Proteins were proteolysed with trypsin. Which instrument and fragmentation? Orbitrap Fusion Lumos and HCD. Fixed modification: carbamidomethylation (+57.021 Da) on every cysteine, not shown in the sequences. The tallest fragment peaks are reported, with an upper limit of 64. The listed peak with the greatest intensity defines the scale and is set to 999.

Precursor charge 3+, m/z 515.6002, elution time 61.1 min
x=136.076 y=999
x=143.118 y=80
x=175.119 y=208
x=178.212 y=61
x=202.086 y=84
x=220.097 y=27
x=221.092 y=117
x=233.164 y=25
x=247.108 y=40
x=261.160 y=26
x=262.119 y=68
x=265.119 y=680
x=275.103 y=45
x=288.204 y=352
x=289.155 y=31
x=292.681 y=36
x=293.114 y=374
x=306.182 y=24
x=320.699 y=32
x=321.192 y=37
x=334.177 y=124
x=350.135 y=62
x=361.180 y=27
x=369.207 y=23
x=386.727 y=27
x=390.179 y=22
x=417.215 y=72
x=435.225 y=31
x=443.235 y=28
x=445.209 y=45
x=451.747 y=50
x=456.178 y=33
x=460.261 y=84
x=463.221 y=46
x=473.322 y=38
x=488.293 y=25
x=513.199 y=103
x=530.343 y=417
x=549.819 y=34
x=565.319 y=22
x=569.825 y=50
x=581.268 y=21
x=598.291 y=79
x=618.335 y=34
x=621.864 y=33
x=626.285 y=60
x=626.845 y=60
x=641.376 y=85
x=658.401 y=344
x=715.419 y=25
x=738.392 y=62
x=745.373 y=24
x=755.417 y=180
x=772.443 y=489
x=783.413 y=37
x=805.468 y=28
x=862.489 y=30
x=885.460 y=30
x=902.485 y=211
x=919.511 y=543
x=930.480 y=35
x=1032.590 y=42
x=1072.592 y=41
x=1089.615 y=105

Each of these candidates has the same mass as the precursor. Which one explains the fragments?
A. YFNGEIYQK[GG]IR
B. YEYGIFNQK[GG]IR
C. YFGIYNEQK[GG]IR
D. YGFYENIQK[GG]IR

B, namely YEYGIFNQK[GG]IR.

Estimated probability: 0.99
Ions assigned: 136.08 immonium Y | 265.12 a2 | 919.51 y6 | 772.44 y5 | 530.34 y3 | 293.11 b2 | 288.20 y2 | 658.40 y4 | 902.49 y6-NH3 | 175.12 y1 | 755.42 y5-NH3 | 334.18 internal YGI | 221.09 internal YG | 1089.62 y8 | 513.20 b4 | 641.38 y4-NH3 | 460.26 y6^2 | 598.29 a5 | 262.12 internal FN | 350.14 internal EYG | 626.85 y9^2 | 626.29 b5 | 451.75 y6-NH3^2 | 463.22 internal EYGI | 275.10 b2-H2O | 1032.59 y7 | 1072.59 y8-NH3 | 321.19 y4-NH3^2 | 618.34 y9-NH3^2 | 456.18 b3 | 386.73 y5^2 | 261.16 internal IF | 233.16 internal IF-CO | 390.18 internal FNQ